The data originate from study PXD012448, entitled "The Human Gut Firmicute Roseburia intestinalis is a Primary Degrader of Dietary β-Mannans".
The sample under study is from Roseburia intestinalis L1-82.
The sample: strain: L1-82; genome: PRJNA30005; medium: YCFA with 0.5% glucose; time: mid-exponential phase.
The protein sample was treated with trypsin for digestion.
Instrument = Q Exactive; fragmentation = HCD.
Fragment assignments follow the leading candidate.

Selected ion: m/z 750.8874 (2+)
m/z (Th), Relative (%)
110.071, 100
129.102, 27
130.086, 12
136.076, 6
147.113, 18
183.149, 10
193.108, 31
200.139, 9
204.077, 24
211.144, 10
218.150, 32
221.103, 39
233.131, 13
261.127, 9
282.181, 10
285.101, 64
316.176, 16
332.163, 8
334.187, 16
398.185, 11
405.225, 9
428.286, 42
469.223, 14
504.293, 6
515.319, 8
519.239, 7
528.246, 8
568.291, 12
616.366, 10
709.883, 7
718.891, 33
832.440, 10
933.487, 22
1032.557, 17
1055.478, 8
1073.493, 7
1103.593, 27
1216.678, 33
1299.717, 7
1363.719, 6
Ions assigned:
147.113  y1
218.150  y2
428.286  y4
515.319  y5
616.366  y6
832.440  y8
933.487  y9
1032.557  y10
1103.593  y11
1216.678  y12
1363.719  y13
285.101  b2
398.185  b3
469.223  b4
568.291  b5
1073.493  b10
129.102  y1-H2O
130.086  y1-NH3
200.139  y2-H2O
1299.717  y13-CH4SO
221.103  b2-CH4SO
334.187  b3-CH4SO
405.225  b4-CH4SO
504.293  b5-CH4SO
1055.478  b10-H2O
528.246  b10-H2O++
718.891  prec-CH4SO++
183.149  int PL-CO
211.144  int PL
233.131  int M[Oxidation]I-CO
261.127  int M[Oxidation]I
282.181  int PLA
332.163  int M[Oxidation]IA
110.071  H immonium
Leading candidate: HM[Oxidation]IAVTSETSPLAK
ID confidence: 99%
Chemical formula: C64H109N17O22S | Calculated monoisotopic mass: 1499.7654 Da | Precursor error: -3.4 ppm | Matched intensity: 88% | Bond coverage: 11 of 13